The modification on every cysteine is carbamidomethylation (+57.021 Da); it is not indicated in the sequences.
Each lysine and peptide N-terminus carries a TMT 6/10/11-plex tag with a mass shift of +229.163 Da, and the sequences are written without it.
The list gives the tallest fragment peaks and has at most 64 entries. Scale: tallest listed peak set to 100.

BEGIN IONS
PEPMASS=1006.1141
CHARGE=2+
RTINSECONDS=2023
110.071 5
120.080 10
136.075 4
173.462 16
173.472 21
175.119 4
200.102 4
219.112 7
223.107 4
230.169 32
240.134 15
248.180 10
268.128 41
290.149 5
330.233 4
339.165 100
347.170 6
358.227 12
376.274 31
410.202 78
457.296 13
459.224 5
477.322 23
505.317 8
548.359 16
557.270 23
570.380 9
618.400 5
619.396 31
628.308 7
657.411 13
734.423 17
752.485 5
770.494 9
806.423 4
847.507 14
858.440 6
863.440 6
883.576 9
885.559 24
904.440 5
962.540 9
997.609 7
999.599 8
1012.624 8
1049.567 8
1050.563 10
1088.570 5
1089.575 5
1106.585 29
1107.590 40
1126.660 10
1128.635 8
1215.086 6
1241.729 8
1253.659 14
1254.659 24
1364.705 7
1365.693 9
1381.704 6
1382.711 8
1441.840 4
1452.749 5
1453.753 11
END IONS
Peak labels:
y1: 376.27
y2: 505.32
y3: 618.40
y6: 885.56
y7: 999.60
y8: 1128.64
y9: 1241.73
y11: 1441.84
b1: 358.23
b2: 457.30
b3: 570.38
b4: 657.41
b5: 770.49
b6: 883.58
b7: 1012.62
b8: 1126.66
b5-H2O: 752.49
a1: 330.23
tag ion: 230.17
Possible identities:
* QVLSILENPGLLEK, secure
Chemical formula: C86[13C]8H161N19[15N]2O26; Theoretical neutral mass: 2010.2131 Da; Explained intensity: 24%; Cleavages seen: 11 of 13; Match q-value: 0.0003; Protein: Glutamate pyruvate transaminase (CTHT_0044020, G0S8Z8); Protein's organism: Chaetomium thermophilum; Observed mass: 2010.214 Da

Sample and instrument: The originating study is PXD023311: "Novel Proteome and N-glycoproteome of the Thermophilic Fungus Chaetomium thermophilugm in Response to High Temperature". Origin (species): Thermochaetoides thermophila. Sample details: strain: CGMCC 3.17990; material: mycelium; medium: CCM medium; time: 3 days growth; temperature: 30, 50 and 55 °C mixed in one TMT set; fraction: 13. The proteins were cleaved with trypsin. Tandem mass spectra were obtained on Q Exactive Plus by means of HCD fragmentation.